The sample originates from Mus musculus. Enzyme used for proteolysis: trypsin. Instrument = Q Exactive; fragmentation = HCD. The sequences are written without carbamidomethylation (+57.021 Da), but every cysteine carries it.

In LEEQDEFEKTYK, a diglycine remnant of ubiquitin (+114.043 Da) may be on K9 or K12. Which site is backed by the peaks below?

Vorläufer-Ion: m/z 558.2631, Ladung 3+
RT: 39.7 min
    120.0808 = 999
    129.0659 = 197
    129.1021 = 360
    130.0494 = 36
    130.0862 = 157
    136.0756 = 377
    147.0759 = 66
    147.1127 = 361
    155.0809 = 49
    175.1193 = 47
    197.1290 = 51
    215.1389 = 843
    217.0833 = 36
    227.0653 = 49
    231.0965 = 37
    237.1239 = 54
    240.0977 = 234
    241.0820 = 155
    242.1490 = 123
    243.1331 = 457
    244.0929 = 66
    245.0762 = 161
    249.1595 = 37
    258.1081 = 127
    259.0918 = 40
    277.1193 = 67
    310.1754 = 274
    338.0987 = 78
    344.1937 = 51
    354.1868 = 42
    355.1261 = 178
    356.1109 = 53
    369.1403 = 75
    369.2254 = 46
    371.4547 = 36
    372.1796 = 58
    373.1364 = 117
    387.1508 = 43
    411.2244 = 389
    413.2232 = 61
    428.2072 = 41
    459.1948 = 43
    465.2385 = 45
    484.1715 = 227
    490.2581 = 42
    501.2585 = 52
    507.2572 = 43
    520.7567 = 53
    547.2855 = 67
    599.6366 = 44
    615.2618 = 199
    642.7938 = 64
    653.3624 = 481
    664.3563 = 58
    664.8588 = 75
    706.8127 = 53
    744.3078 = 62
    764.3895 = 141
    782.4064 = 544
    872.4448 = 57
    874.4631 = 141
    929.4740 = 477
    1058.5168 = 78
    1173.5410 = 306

When tested against y_1 at 147.1127, y_2 at 310.1754 and y_3 at 411.2244, the placement at K9 holds and the placement at K12 does not. Result: site K9, LEEQDEFEK[GG]TYK.

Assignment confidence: 0.99
Peak assignments:
147.1127: y_1
310.1754: y_2
411.2244: y_3
653.3624: y_4
782.4064: y_5
929.4740: y_6
465.2385: y_6 2+
1058.5168: y_7
1173.5410: y_8
243.1331: b_2
372.1796: b_3
615.2618: b_5
744.3078: b_6
129.1021: y_1-H2O
130.0862: y_1-NH3
147.0759: y_2-NH3 2+
764.3895: y_5-H2O
520.7567: y_7-H2O 2+
642.7938: y_9-NH3 2+
706.8127: y_10-H2O 2+
215.1389: a_2
217.0833: internal-DE-CO
227.0653: internal-DE-H2O
231.0965: internal-EE-CO
240.0977: internal-EQ-H2O
241.0820: internal-EE-H2O
244.0929: internal-QD
245.0762: internal-DE
258.1081: internal-EQ
259.0918: internal-EE
277.1193: internal-EF
344.1937: internal-K[GG]T
355.1261: internal-EQD-H2O
369.1403: internal-EEQ-H2O
373.1364: internal-EQD
387.1508: internal-EEQ
507.2572: internal-K[GG]TY
120.0808: F immonium
136.0756: Y immonium